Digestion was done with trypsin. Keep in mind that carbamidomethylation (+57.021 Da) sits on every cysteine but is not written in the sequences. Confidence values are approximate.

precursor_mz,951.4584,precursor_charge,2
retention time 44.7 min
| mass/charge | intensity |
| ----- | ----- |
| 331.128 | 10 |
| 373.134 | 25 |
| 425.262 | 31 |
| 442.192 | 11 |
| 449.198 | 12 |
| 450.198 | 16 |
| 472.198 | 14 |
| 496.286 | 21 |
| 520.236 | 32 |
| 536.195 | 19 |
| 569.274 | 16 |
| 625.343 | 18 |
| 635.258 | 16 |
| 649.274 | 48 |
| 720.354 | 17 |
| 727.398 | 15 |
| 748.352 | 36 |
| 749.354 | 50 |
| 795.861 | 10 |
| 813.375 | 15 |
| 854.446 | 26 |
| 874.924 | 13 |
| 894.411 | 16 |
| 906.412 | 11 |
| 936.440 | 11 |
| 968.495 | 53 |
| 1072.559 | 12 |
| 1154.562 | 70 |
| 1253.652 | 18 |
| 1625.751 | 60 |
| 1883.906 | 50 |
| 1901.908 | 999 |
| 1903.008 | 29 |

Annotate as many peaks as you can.
425.262 -> y(3)+ | 625.343 -> y(5)+ | 854.446 -> y(7)+ | 968.495 -> y(8)+ | 1154.562 -> y(9)+ | 1253.652 -> y(10)+ | 1625.751 -> y(14)+ | 813.375 -> y(14)++ | 449.198 -> b(4)+ | 520.236 -> b(5)+ | 649.274 -> b(6)+ | 748.352 -> b(7)+ | 569.274 -> y(9)-NH3++ | 720.354 -> a(7)+ | 1901.908 -> precursor+ | 373.134 -> internal GDAE

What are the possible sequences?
{"YIGDAEVWNQTEAHIR": "near certain, 99%"}